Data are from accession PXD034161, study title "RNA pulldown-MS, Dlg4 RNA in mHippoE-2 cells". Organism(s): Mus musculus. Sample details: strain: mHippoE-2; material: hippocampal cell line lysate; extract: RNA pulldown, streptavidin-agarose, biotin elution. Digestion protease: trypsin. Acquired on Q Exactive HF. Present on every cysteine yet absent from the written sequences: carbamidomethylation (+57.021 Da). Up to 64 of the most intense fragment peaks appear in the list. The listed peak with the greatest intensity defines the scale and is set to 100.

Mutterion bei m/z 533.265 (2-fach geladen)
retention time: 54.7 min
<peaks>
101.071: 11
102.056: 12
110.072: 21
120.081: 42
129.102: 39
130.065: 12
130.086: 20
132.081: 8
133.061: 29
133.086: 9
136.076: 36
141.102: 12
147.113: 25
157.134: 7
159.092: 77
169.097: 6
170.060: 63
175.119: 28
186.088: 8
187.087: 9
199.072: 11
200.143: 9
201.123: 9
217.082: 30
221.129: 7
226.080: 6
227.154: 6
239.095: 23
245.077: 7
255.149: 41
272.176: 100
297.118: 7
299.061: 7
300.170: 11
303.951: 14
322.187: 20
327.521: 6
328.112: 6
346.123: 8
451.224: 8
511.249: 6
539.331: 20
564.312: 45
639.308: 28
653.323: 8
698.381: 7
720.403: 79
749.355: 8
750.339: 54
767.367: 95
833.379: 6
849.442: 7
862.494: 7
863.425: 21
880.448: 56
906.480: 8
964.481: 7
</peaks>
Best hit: TN(deam)EGVIEFR
Assignment confidence: 0.99
Mods: deamidation on N2; Elemental formula: C46H72N12O17; Theoretical neutral mass: 1064.5138 Da; Intensity explained: 24%; Cleavages seen: 7 of 8; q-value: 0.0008; From protein: Serine/arginine-rich splicing factor 6 (Srsf6, Q3TWW8); Taxon: Mus musculus; Observed mass: 1064.515 Da; Order taken from the database: G4-V5
Peak annotations: {"imm. E": 102.056, "imm. F": 120.081, "y1": 175.119, "b2-H2O": 199.072, "b2": 217.082, "y2": 322.187, "b3-H2O": 328.112, "b3": 346.123, "y3": 451.224, "y4": 564.312, "y6": 720.403, "y7": 849.442, "y8": 964.481}